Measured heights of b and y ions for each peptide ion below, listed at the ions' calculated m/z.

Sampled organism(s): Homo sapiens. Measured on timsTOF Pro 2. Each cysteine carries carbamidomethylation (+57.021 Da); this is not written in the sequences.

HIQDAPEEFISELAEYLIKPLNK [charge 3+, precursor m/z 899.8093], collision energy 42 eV
(190.108 7%) "b3++"
(471.293 71%) "y4"
(494.236 56%) "b4"
(565.273 35%) "b5"
(590.785 50%) "b10++"
(599.388 60%) "y5"
(634.301 71%) "b11++"
(698.823 46%) "b12++"
(712.472 54%) "y6"
(790.883 100%) "b14++"
(855.404 40%) "b15++"
(920.411 65%) "b8"
(1067.479 29%) "b9"
(1102.596 59%) "y19++"
(1117.662 44%) "y9"
(1180.563 42%) "b10"

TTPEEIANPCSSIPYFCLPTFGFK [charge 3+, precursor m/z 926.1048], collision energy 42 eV
(351.203 54%) "y3"
(429.198 27%) "b4"
(558.241 38%) "b5"
(599.319 37%) "y5"
(671.325 33%) "b6"
(688.839 100%) "y11++"
(696.372 38%) "y6"
(742.362 77%) "b7"
(809.456 39%) "y7"
(856.405 42%) "b8"
(960.955 45%) "y16++"
(969.486 19%) "y8"
(1116.555 12%) "y9"
(1200.520 11%) "b11"
(1279.618 30%) "y10"
(1287.552 34%) "b12"
(1376.671 16%) "y11"
(1400.636 35%) "b13"
(1489.755 6%) "y12"

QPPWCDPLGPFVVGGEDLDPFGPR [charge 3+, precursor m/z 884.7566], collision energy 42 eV
(272.172 23%) "y2"
(329.193 19%) "y3"
(401.216 33%) "y7++"
(523.251 50%) "y9++"
(573.314 100%) "y5"
(629.807 43%) "y12++"
(679.341 4%) "y13++"
(688.341 41%) "y6"
(784.308 27%) "b6"
(801.402 29%) "y15++"
(801.425 34%) "y7"
(886.454 24%) "y17++"
(916.452 16%) "y8"
(934.981 8%) "y18++"
(994.445 18%) "b8"
(1045.495 19%) "y9"
(1051.467 19%) "b9"
(1102.516 10%) "y10"
(1159.538 34%) "y11"
(1258.606 25%) "y12"
(1295.588 22%) "b11"

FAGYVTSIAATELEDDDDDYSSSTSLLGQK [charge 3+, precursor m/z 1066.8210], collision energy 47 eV
(332.193 48%) "y3"
(373.724 76%) "y7++"
(439.198 59%) "b4"
(445.277 65%) "y4"
(538.266 69%) "b5"
(558.361 98%) "y5"
(585.804 56%) "y11++"
(639.314 52%) "b6"
(645.393 48%) "y6"
(726.346 49%) "b7"
(746.441 49%) "y7"
(758.344 22%) "y14++"
(815.858 69%) "y15++"
(833.473 52%) "y8"
(839.430 100%) "b8"
(873.371 71%) "y16++"
(910.467 44%) "b9"
(920.505 52%) "y9"
(981.504 16%) "b10"
(994.434 48%) "y18++"
(1007.537 84%) "y10"
(1082.552 38%) "b11"
(1109.479 47%) "y20++"
(1144.998 66%) "y21++"
(1170.600 47%) "y11"
(1180.517 49%) "y22++"
(1211.594 56%) "b12"
(1285.627 24%) "y12"
(1324.678 62%) "b13"
(1515.681 7%) "y14"

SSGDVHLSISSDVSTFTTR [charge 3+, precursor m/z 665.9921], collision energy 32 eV
(377.214 100%) "y3"
(524.283 54%) "y4"
(550.765 94%) "y10++"
(625.330 38%) "y5"
(712.362 76%) "y6"
(811.431 22%) "y7"
(896.447 59%) "b9"
(954.969 74%) "y18++"
(1013.490 34%) "y9"
(1185.538 21%) "b12"
(1300.638 77%) "y12"

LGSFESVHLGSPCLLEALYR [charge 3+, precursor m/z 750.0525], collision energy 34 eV
(451.266 8%) "y3"
(522.303 100%) "y4"
(567.802 62%) "y9++"
(611.318 77%) "y10++"
(651.346 44%) "y5"
(742.864 41%) "b14++"
(764.430 61%) "y6"
(799.406 92%) "b15++"
(857.951 90%) "y15++"
(877.514 47%) "y7"
(1114.553 43%) "b11"
(1134.598 35%) "y9"
(1278.651 21%) "y11"

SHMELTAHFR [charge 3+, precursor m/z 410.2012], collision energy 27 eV
(225.098 15%) "b2"
(322.187 47%) "y2"
(356.139 30%) "b3"
(459.246 100%) "y3"
(485.181 48%) "b4"
(530.283 55%) "y4"
(598.265 28%) "b5"
(631.331 45%) "y5"
(744.415 48%) "y6"
(770.350 40%) "b7"
(873.458 5%) "y7"

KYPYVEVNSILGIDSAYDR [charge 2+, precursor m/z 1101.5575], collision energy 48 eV
(611.278 47%) "y5"
(651.350 35%) "b5"
(726.305 40%) "y6"
(879.461 64%) "b7"
(896.411 86%) "y8"
(1009.495 100%) "y9"
(1080.536 42%) "b9"
(1122.579 50%) "y10"
(1193.620 54%) "b10"
(1209.611 68%) "y11"
(1306.704 10%) "b11"
(1323.654 47%) "y12"
(1551.765 30%) "y14"
(1650.833 97%) "y15"

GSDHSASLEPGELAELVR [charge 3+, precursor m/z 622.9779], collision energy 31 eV
(274.187 39%) "y2"
(442.691 78%) "b9++"
(492.280 100%) "y9++"
(516.314 69%) "y4"
(519.728 95%) "b11++"
(587.351 54%) "y5"
(640.791 47%) "b13++"
(642.248 81%) "b7"
(700.435 74%) "y6"
(755.332 17%) "b8"
(804.423 40%) "y15++"
(829.478 23%) "y7"
(846.907 7%) "b17++"
(884.374 91%) "b9"
(886.499 80%) "y8"
(983.552 100%) "y9"
(1112.595 54%) "y10"
(1167.491 41%) "b12"

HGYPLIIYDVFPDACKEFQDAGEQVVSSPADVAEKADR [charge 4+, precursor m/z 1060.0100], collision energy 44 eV
(358.151 44%) "b3"
(489.278 8%) "y4"
(536.275 59%) "y10++"
(536.777 85%) "b9++"
(568.288 28%) "b5"
(579.791 100%) "y11++"
(659.845 60%) "b11++"
(672.841 71%) "y13++"
(681.372 74%) "b6"
(786.405 64%) "y15++"
(794.456 56%) "b7"
(1071.543 44%) "y10"
(1072.546 44%) "b9"
(1147.551 82%) "b19++"
(1158.575 17%) "y11"
(1205.065 38%) "b20++"
(1245.607 7%) "y12"
(1318.683 37%) "b11"

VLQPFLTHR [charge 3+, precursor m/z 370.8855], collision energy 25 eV
(213.160 97%) "b2"
(413.226 62%) "y3"
(526.310 91%) "y4"
(673.378 100%) "y5"
(770.431 79%) "y6"